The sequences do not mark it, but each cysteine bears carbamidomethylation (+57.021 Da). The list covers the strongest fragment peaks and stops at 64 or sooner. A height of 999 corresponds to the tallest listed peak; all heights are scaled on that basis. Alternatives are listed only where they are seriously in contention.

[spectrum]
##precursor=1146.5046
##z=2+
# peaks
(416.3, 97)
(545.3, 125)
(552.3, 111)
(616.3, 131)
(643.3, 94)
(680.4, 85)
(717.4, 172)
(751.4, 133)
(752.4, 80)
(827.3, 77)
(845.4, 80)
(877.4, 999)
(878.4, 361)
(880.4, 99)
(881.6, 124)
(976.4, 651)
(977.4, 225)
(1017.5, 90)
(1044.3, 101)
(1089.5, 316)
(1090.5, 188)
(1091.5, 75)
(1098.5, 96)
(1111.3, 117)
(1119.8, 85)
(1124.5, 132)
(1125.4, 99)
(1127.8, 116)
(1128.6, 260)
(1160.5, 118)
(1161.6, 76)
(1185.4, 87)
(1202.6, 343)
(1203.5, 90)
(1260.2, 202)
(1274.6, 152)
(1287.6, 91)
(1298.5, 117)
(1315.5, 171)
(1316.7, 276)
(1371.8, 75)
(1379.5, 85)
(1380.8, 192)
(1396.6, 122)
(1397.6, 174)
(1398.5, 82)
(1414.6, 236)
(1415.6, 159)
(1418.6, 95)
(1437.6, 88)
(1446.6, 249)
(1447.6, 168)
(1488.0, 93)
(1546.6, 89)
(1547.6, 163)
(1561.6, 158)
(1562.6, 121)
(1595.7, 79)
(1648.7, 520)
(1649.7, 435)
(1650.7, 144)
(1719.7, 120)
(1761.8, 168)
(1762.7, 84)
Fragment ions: 416.3 = y4 | 545.3 = y5 +E | 616.3 = y6 +A | 717.4 = y7 +T | 877.4 = y8 +C | 976.4 = y9 +V | 1089.5 = y10 +L | 1160.5 = y11 +A | 1274.6 = y12 +N | 1446.6 = y14 +GD | 1561.6 = y15 +D | 1648.7 = y16 +S | 1761.8 = y17 +I | 881.6 = y17 2+ | 643.3 = b6 | 845.4 = b8 +SD | 1017.5 = b10 +GD | 1202.6 = b12 +NA | 1315.5 = b13 +L | 1414.6 = b14 +V | 1371.8 = y13-H2O | 827.3 = b8-H2O | 1185.4 = b12-NH3 | 1298.5 = b13-NH3 | 1396.6 = b14-H2O | 1397.6 = b14-NH3 | 1287.6 = a13 | 1546.6 = a15 | 878.4 = y8 M+1 | 977.4 = y9 M+1 | 1090.5 = y10 M+1 | 1161.6 = y11 M+1 | 1203.5 = b12 M+1 | 1398.5 = b14-NH3 M+1 | 1415.6 = b14 M+1 | 1447.6 = y14 M+1 | 1562.6 = y15 M+1 | 1649.7 = y16 M+1 | 1762.7 = y17 M+1
Best candidate: GEDDIISDGDNALVCTAEGSPR isolated at M+1
ID confidence: 85%
Could also be: none of these, 15%
Mods: only the fixed ones; Monoisotopic mass: 2290.0019 Da; Explained intensity: 71%; Source protein: ATP-dependent (S)-NAD(P)H-hydrate dehydratase (A0A8W8LG65)

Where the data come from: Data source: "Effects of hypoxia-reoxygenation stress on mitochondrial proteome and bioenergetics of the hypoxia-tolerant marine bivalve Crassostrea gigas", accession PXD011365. This sample is of Magallana gigas origin. Experimental condition: material: gill mitochondria; extract: phosphoprotein-enriched mitochondrial proteins. Proteins were proteolysed with trypsin. Fragment tolerance: 0.5 m/z.